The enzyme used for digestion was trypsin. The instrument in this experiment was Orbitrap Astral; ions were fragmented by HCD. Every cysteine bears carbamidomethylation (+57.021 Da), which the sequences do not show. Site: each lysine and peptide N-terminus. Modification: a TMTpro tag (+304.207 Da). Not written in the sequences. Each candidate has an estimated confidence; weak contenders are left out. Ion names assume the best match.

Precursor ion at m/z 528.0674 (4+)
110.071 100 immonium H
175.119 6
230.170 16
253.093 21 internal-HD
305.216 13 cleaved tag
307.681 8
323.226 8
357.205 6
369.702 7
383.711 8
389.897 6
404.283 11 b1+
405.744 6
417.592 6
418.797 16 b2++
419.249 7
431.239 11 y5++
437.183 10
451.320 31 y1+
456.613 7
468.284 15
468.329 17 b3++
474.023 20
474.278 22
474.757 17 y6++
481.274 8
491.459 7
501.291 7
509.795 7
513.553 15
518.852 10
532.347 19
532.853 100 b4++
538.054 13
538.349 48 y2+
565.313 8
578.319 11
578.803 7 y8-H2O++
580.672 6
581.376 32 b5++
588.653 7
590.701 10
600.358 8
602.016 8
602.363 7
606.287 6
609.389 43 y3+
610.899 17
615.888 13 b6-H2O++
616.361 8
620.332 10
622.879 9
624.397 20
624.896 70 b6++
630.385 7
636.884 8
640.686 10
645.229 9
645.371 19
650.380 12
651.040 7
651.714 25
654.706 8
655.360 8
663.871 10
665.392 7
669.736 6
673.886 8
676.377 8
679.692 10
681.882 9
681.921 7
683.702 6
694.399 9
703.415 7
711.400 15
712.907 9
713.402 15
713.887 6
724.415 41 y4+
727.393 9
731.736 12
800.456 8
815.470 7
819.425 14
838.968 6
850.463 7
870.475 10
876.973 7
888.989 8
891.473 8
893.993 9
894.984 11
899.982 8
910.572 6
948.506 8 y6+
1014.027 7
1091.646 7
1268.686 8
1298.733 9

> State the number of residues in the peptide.
11 residues long.

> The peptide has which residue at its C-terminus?
That is lysine (K).

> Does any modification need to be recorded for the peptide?
No modifications to list.

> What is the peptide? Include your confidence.
1) VKVEPSHDASK	almost certain